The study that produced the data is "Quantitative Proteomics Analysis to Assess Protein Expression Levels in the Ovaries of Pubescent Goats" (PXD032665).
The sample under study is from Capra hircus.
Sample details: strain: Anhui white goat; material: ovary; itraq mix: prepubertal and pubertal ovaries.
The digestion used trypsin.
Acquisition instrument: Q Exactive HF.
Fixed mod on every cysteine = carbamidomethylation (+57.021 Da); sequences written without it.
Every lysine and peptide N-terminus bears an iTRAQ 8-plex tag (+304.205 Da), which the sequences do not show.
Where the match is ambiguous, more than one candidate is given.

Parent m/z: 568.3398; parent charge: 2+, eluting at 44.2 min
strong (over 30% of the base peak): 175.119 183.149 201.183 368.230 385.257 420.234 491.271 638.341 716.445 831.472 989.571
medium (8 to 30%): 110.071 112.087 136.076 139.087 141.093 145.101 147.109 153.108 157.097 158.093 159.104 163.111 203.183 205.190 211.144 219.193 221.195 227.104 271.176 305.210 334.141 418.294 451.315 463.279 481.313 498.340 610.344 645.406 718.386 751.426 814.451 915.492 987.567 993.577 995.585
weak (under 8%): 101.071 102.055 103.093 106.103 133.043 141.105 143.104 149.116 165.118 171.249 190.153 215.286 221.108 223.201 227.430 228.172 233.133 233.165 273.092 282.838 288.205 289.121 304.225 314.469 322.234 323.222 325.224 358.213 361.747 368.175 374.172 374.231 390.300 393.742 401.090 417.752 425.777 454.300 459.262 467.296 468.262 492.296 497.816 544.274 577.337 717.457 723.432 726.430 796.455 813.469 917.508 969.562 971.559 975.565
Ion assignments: y1 = 175.119, y2 = 288.205, y3 = 385.257, y4 = 498.340, y5 = 645.406, y6 = 716.445, b1 = 420.234, b2 = 491.271, b3 = 638.341, b4 = 751.426, y1-NH3 = 158.093, y2-NH3 = 271.176, y3-NH3 = 368.230, y4-NH3 = 481.313, a2 = 463.279, a3 = 610.344, a4 = 723.432, int(LP-CO) = 183.149, int(LP) = 211.144, int(FLP) = 358.213, imm(R-NH3) = 112.087, whole tag = 305.210
Leading candidate: DAFLPLR, 99%
Modifications: only the fixed ones
Calculated monoisotopic mass: 1134.6704 Da
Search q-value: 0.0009
Stretches of unproven order: none